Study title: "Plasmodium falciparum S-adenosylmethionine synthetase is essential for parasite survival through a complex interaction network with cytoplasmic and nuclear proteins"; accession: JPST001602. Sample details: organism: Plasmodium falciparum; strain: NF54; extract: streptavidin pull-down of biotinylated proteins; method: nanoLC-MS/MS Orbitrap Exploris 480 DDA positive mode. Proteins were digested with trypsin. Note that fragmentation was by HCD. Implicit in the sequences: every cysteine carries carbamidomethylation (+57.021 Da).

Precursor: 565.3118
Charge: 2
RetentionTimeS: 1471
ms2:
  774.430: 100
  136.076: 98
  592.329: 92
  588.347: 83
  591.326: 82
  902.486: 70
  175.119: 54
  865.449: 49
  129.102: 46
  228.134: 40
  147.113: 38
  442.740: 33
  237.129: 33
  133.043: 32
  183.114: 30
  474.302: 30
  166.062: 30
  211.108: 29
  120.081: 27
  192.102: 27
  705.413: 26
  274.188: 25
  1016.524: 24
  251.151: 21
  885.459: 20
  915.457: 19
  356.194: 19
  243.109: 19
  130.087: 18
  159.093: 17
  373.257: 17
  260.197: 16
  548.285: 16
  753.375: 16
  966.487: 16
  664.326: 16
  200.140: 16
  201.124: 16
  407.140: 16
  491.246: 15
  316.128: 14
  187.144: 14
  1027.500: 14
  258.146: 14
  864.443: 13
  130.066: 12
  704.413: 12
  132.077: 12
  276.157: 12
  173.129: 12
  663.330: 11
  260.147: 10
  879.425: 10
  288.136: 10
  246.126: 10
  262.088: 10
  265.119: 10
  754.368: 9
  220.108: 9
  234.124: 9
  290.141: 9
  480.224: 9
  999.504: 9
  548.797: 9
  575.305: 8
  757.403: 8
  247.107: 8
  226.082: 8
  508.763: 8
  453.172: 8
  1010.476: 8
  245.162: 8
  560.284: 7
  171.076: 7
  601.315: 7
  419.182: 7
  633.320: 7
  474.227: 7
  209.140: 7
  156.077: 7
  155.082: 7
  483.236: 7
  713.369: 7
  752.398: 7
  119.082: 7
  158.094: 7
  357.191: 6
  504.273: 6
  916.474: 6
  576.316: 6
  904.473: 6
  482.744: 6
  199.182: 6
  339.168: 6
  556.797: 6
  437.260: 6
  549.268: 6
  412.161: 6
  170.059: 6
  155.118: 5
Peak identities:
  175.119 y1
  274.188 y2
  373.257 y3
  474.302 y4
  588.347 y5
  774.430 y6
  902.486 y7
  1016.524 y8
  508.763 y8++
  228.134 b2
  356.194 b3
  158.094 y1-NH3
  757.403 y6-NH3
  885.459 y7-NH3
  442.740 y7-H2O++
  999.504 y8-NH3
  211.108 b2-NH3
  339.168 b3-NH3
  200.140 a2
  556.797 prec-NH3++
  159.093 imm. W
Candidate: LNQWNTVVR
Match confidence: 99%
Modified residues: none
Monoisotopic mass: 1128.6040 Da
Precursor neutral mass: 1128.609 Da
Residues whose order the peaks leave open: none